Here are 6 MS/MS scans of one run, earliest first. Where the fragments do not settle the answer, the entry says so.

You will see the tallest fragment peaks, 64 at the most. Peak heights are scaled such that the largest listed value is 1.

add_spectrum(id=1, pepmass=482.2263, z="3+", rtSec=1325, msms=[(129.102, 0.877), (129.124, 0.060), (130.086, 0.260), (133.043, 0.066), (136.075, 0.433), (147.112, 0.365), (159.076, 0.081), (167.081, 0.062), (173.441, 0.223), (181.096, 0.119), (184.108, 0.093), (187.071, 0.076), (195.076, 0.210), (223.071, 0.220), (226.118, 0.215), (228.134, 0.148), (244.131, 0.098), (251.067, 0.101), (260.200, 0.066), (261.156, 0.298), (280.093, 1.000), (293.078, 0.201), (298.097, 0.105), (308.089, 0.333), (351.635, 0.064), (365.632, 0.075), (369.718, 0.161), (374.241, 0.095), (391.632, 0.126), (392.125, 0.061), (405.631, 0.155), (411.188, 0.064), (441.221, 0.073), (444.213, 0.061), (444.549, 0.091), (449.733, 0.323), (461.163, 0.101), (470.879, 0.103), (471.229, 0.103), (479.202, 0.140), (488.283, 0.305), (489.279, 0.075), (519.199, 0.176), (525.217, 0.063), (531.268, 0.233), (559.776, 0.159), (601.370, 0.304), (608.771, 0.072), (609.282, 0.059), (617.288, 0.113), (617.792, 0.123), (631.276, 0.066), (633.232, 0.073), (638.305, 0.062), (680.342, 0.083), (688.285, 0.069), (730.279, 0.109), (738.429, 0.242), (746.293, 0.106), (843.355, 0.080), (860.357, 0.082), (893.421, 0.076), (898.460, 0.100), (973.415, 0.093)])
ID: NPN[Deamidated]GYC[Carbamidomethyl]HINLNK
Conf.: 98%
Could also be: nothing close
Cleavages seen: 11 of 11 | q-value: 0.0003
Peak annotations:
y1+: 147.112
y2+: 261.156
y3+: 374.241
y4+: 488.283
y5+: 601.370
y6+: 738.429
y6++: 369.718
y7+: 898.460
y7++: 449.733
y8++: 531.268
y9++: 559.776
y10++: 617.288
y11+++: 444.213
b8++: 479.202
y1-H2O+: 129.102
y1-NH3+: 130.086
y2-NH3+: 244.131
y7-NH3++: 441.221
y10-NH3++: 608.771
b2-NH3+: 195.076
a2+: 184.108
internal-YC[Carbamidomethyl]H: 461.163
imm C(cam): 133.043
imm Y: 136.075
y11+++ isotope: 444.549
y10++ isotope: 617.792

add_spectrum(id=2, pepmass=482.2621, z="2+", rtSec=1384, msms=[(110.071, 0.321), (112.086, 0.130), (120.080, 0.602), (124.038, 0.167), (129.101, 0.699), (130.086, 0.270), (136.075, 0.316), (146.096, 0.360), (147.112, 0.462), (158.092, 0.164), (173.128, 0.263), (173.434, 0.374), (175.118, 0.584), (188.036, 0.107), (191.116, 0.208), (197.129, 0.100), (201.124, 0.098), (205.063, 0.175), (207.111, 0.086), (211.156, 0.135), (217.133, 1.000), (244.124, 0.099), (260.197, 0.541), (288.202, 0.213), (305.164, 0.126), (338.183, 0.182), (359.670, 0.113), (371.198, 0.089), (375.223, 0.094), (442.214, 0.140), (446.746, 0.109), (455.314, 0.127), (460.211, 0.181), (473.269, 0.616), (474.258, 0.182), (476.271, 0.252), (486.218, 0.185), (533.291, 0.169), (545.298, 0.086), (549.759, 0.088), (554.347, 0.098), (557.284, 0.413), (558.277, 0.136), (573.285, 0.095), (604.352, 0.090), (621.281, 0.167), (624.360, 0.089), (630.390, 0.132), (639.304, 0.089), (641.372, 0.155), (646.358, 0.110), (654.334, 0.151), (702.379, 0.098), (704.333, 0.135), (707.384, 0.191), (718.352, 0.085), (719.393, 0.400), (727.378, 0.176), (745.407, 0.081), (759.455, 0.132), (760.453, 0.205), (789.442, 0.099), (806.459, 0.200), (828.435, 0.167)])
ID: KESLMN[Deamidated]IK
Conf.: 25%
Could also be: MISKEDIK [25%]; anything else [50%]
Peak annotations for the leading candidate:
y1+: 147.112
y2+: 260.197
y3+: 375.223
b6+: 704.333
y1-H2O+: 129.101
y1-NH3+: 130.086

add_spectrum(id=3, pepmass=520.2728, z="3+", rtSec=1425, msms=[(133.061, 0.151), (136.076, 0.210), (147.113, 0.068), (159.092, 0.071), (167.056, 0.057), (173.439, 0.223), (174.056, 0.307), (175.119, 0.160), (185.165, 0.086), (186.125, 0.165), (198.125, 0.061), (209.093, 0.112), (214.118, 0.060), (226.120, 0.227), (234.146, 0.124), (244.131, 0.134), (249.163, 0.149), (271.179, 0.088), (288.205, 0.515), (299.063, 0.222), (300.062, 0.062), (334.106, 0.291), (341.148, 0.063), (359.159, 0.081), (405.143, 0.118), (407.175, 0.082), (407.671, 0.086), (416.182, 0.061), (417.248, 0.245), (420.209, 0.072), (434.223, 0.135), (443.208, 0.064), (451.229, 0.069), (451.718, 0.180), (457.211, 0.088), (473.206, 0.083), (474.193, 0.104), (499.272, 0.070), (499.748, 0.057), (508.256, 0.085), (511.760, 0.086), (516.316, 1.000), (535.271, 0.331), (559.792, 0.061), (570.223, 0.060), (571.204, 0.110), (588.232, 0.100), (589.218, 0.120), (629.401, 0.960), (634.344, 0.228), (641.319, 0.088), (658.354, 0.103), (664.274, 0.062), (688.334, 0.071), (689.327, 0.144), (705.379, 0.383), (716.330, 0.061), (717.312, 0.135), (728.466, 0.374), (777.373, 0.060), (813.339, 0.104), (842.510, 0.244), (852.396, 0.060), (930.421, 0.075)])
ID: DKN[Deamidated]DDKNVIVEIR
Conf.: 90%
Could also be: nothing close
Cleavages seen: 11 of 12 | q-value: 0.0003
Peak annotations:
y1+: 175.119
y2+: 288.205
y3+: 417.248
y4+: 516.316
y5+: 629.401
y6+: 728.466
y7+: 842.510
y11++: 658.354
b2+: 244.131
b3+: 359.159
b4+: 474.193
b5+: 589.218
b6+: 717.312
b7++: 416.182
b8+: 930.421
y2-NH3+: 271.179
b2-H2O+: 226.120
b3-H2O+: 341.148
b5-H2O+: 571.204
b7-H2O+: 813.339
b7-H2O++: 407.175
b7-NH3++: 407.671
internal-NV-CO: 186.125
internal-NV: 214.118

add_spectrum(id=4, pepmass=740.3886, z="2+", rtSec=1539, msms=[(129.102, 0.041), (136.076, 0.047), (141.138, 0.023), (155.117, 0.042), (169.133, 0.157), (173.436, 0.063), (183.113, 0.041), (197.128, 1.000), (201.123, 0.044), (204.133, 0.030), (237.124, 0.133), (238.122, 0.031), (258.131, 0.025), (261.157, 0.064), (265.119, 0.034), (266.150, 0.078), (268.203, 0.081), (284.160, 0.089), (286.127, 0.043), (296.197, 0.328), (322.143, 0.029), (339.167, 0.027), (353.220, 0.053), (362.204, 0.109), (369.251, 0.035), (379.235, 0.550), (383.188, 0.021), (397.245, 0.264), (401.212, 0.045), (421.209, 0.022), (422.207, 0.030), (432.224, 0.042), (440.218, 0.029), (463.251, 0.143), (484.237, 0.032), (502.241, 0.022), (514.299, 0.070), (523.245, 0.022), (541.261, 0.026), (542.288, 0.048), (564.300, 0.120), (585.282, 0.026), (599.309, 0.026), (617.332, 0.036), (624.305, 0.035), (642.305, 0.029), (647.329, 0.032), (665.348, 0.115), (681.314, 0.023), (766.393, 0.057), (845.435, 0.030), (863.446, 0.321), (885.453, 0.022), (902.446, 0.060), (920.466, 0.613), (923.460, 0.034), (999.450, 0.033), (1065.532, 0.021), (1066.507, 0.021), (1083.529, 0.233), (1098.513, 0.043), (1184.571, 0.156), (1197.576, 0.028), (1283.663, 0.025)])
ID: [Delta:H(2)C(2)]-IGVTYGPTTTTTGGK
Conf.: 85%
Could also be: anything else [15%]
Cleavages seen: 12 of 14 | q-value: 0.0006
Peak annotations:
y2+: 204.133
y3+: 261.157
y4+: 362.204
y5+: 463.251
y6+: 564.300
y7+: 665.348
y8+: 766.393
y9+: 863.446
y9++: 432.224
y10+: 920.466
y11+: 1083.529
y12+: 1184.571
y13+: 1283.663
b2+: 197.128
b3+: 296.197
b4+: 397.245
b6+: 617.332
y1-H2O+: 129.102
y7-H2O+: 647.329
y9-H2O+: 845.435
y10-H2O+: 902.446
y11-H2O+: 1065.532
y11-NH3+: 1066.507
b4-H2O+: 379.235
b6-H2O+: 599.309
a2+: 169.133
a3+: 268.203
a4+: 369.251
internal-VT-H2O: 183.113
internal-VT: 201.123
internal-TY-CO: 237.124
internal-TY: 265.119
internal-GVTY: 421.209
imm Y: 136.076

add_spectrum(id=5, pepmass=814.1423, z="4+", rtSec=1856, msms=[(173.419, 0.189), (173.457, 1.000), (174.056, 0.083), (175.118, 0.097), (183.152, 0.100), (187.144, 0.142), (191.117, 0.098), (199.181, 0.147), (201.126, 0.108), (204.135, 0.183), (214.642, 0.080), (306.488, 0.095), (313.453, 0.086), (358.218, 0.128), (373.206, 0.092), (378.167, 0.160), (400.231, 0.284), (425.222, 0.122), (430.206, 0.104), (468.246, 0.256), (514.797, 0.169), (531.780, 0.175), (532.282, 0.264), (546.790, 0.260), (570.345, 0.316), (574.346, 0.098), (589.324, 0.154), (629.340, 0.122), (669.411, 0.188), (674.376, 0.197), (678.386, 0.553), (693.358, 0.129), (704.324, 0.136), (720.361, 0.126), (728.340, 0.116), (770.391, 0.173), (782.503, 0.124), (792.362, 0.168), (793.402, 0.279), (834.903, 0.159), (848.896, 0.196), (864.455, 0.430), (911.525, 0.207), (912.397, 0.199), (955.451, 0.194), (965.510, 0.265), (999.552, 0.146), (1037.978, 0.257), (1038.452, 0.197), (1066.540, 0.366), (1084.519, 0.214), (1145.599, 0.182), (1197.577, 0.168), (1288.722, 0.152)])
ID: AFTHEYYKNQEDGIYVDITTGEPLFSSK isolated at M+1
Conf.: 90%
Could also be: nothing close
Cleavages seen: 8 of 27 | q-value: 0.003
Peak annotations:
y4+: 468.246
y6+: 678.386
y8+: 864.455
y9+: 965.510
y10+: 1066.540
b7+: 912.397
b13++: 792.362
b14++: 848.896
y14-NH3++: 770.391
a2+: 191.117
internal-PLF: 358.218
internal-YVD: 378.167
internal-PLFSS: 532.282

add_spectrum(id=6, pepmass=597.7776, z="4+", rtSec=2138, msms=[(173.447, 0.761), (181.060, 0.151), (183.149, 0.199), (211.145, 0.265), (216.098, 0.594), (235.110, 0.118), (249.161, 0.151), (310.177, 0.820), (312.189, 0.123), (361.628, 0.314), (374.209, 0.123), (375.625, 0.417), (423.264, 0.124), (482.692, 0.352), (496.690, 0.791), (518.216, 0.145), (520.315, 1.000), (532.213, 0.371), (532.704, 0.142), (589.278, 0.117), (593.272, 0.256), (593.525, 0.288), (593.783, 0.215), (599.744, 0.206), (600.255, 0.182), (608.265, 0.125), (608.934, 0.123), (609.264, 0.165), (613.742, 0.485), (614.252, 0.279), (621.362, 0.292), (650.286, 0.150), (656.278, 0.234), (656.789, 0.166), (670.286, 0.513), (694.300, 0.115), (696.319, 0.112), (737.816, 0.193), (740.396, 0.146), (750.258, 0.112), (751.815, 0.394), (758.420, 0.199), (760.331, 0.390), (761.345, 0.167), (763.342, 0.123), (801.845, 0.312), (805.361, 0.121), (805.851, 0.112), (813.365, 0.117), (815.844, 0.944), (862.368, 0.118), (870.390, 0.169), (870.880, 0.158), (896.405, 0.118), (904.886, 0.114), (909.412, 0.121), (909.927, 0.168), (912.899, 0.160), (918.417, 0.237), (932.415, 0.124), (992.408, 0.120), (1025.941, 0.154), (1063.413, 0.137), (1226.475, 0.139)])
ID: SQFYGEIEAYLYQHTPLYK and a potassium ion in place of a proton (+37.956 Da), position not fixed by the fragments
Conf.: 90%
Could also be: nothing close
Peak annotations:
y2+: 310.177
y3+: 423.264
y4+: 520.315
y5+: 621.362
y6+: 758.420
b2+: 216.098
b6+: 750.258
b9+: 1063.413
b10+: 1226.475
p-H2O++++: 593.272
p-NH3++++: 593.525
internal-PLY: 374.209

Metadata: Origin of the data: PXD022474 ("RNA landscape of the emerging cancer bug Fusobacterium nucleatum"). Organism(s): Fusobacterium nucleatum subsp. nucleatum ATCC 23726. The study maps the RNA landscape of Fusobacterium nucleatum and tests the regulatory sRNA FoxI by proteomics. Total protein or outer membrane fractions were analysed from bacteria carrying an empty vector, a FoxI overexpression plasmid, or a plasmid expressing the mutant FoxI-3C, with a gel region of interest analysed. Proteins alkylated, acetone precipitated and trypsin digested; peptides desalted and analysed by nano LC-MS/MS on an Orbitrap Fusion with PicoView ion source. Protein digestion was performed with trypsin. Spectra were acquired by HCD fragmentation; the instrument was Orbitrap Fusion.